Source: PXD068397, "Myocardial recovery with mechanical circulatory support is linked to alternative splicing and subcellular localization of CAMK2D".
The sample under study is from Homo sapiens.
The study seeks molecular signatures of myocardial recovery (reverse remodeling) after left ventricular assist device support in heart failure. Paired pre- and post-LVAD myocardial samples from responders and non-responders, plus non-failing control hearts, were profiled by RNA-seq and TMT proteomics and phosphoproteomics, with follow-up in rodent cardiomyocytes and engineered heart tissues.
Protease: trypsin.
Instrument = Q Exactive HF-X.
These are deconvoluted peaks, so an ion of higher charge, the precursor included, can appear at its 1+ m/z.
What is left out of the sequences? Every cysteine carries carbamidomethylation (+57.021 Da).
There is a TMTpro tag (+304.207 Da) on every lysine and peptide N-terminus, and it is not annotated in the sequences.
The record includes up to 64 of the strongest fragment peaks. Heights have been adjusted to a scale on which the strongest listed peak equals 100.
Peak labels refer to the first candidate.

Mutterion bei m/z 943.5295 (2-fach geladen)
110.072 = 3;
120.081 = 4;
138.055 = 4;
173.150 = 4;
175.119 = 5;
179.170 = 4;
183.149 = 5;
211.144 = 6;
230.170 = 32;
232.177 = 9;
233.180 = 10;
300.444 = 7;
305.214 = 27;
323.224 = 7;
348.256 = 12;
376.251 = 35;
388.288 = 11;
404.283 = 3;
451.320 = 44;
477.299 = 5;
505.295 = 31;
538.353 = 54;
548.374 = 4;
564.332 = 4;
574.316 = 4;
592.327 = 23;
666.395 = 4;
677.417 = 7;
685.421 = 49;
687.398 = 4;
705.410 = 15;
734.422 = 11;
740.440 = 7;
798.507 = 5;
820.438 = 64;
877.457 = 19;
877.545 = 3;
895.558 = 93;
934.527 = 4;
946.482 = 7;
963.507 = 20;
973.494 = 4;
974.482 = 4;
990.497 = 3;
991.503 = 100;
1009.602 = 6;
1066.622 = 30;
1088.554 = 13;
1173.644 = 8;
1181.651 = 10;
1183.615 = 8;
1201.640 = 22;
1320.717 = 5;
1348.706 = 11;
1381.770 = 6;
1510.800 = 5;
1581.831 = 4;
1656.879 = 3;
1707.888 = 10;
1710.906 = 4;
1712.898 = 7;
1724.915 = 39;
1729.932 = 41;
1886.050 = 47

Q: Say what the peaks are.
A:
y1 +K 451.320
y2 +S 538.353
y3 +F 685.421
y4 +L 798.507
y5 +P 895.558
y6 +N 1009.602
y7 +G 1066.622
y8 +N[Deamidated] 1181.651
y10 +SL 1381.770
y11 +E 1510.800
b1 +A 376.251
b2 +E 505.295
b3 +S 592.327
b4 +L 705.410
b5 +N[Deamidated] 820.438
b6 +G 877.457
b7 +N 991.503
b8 +P 1088.554
b9 +L 1201.640
b10 +F 1348.706
y5-H2O 877.545
b3-H2O 574.316
b4-H2O 687.398
b7-H2O 973.494
b7-NH3 974.482
a1 348.256
a2 477.299
a3 564.332
a4 677.417
a7 963.507
a9 1173.644
a10 1320.717
p-H2O++ 934.527
p 1886.050
int(PL-CO) 183.149
int(PL) 211.144
Imm-F 120.081
cleaved tag 305.214

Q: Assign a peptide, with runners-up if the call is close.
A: AESLN[Deamidated]GNPLFSK 99%

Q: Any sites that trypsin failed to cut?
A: No, none.

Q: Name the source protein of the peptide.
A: Ferrochelatase, mitochondrial (FECH, P22830), residues 368 to 379.

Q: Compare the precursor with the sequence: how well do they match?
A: The calculated m/z equals 943.5294; accordingly, the error equals +0.1 ppm.

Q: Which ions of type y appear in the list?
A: y1, y2, y3, y4, y5, y6, y7, y8, y10 and y11.